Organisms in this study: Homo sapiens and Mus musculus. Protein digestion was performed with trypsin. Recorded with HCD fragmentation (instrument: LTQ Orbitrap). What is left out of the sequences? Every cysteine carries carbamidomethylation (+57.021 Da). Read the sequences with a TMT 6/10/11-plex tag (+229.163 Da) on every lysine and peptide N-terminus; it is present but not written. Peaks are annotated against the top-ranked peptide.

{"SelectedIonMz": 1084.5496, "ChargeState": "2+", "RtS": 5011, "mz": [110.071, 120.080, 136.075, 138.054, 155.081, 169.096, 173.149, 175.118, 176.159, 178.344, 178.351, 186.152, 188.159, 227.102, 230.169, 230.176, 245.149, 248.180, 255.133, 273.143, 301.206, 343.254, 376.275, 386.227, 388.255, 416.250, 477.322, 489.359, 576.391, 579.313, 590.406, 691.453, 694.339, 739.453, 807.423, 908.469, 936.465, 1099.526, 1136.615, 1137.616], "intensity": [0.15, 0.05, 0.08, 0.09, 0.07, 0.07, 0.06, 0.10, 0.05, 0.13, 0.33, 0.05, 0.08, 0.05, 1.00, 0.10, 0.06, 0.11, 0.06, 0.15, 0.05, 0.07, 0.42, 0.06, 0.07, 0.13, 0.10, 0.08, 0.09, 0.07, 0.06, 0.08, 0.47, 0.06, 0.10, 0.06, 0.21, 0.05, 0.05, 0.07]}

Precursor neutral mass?
(m/z − 1.00728) × 2 = 2167.085 Da.

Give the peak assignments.
y1+ +K at 376.275, y2+ +L at 489.359, y3+ +S at 576.391, y4+ +Y at 739.453, b1+ +W at 416.250, b2+ +Y at 579.313, b3+ +D at 694.339, b4+ +L at 807.423, b5+ +E at 936.465, b6+ +Y at 1099.526, a1+ at 388.255, a5+ at 908.469, imm(Y) at 136.075, intact tag at 230.169

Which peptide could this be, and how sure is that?
WYDLEYSNEYSLK (99%)

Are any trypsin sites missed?
No.

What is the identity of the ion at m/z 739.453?
The ion observed at m/z 739.453 is y4+. It represents the last 4 residues (YSLK), charge 1+.

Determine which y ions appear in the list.
y1, y2, y3 and y4.